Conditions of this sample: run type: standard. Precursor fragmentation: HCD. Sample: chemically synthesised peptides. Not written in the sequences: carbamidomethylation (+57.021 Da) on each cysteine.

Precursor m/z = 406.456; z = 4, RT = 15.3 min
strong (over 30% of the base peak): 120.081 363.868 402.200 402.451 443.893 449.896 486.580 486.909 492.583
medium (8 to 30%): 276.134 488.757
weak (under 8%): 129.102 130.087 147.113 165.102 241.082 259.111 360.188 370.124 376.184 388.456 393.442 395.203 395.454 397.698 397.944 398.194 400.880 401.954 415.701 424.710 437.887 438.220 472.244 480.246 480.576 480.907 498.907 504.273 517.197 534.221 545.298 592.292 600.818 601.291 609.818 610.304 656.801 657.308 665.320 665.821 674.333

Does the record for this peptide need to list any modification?
The answer is no.

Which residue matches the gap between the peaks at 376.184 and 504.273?
The gap equals 128.089 and corresponds to lysine (K), which has a residue mass of 128.095.

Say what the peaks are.
147.113 is y1, 376.184 is y3, 504.273 is y4, 360.188 is y6++, 424.710 is y7++, 488.757 is y8++, 545.298 is y9++, 363.868 is y9+++, 609.818 is y10++, 449.896 is y11+++, 492.583 is y12+++, 276.134 is b2, 534.221 is b4, 129.102 is y1-H2O, 130.087 is y1-NH3, 415.701 is y7-H2O++, 480.246 is y8-NH3++, 600.818 is y10-H2O++, 259.111 is b2-NH3, 517.197 is b4-NH3, 401.954 is prec-H2O++++, 402.200 is prec-NH3++++, 120.081 is imm F, 402.451 is prec-NH3++++ isotope

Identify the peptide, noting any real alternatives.
FQEEIKENTKNDK (almost certain)